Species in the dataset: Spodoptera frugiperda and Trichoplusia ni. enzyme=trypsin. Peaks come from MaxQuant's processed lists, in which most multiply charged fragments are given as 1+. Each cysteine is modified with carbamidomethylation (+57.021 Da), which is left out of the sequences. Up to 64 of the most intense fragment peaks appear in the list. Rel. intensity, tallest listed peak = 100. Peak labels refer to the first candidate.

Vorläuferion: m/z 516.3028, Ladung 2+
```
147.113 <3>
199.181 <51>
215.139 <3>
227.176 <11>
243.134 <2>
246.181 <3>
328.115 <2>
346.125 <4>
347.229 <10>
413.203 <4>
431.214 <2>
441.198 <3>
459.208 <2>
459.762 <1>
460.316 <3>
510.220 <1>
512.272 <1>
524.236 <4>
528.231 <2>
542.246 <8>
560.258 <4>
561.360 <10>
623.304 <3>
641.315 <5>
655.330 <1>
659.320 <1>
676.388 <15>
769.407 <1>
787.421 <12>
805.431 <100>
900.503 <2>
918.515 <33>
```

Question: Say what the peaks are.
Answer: 147.11 is y1 | 199.18 is a2 | 215.14 is int TL | 227.18 is b2 | 243.13 is int IE | 246.18 is y2 | 328.12 is int EDT-H2O | 346.13 is int EDT | 347.23 is y3 | 431.21 is int DTLT | 459.21 is int IEDT | 459.76 is y8++ | 460.32 is y4 | 561.36 is y5 | 676.39 is y6 | 787.42 is y7-H2O | 805.43 is y7 | 900.50 is y8-H2O | 918.52 is y8

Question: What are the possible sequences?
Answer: IIEDTLTVK
Probability correct: 0.99